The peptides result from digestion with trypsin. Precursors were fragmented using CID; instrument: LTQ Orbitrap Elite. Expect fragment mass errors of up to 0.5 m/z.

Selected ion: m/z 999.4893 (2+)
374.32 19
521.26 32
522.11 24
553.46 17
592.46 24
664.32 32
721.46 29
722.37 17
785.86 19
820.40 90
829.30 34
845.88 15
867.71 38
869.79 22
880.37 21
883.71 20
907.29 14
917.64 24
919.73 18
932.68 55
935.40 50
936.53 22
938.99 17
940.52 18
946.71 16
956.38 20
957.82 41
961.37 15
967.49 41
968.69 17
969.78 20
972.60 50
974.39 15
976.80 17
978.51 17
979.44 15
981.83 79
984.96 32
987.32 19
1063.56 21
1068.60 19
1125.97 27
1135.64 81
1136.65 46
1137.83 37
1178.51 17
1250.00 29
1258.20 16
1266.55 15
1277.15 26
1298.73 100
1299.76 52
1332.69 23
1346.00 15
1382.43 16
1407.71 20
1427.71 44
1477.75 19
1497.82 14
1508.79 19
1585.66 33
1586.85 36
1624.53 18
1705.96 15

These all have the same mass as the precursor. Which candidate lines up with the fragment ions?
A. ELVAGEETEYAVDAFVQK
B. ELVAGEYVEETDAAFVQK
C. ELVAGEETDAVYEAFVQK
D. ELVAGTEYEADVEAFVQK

Answer: D
The counts of b and y ions that match are 8 for A, 9 for B, 10 for C and 16 for D.

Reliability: 0.99
Ion assignments: y3 374.32; y4 521.26; y5 592.46; y6 721.46; y6 isotope 722.37; y7 820.40; y15^2 829.30; y8 935.40; y8 isotope 936.53; b9-H2O 974.39; b10 1063.56; y10 1135.64; y10 isotope 1136.65; b11 1178.51; y11 1298.73; y11 isotope 1299.76; y12 1427.71; b14 1477.75; y14 1585.66; y14 isotope 1586.85; b15 1624.53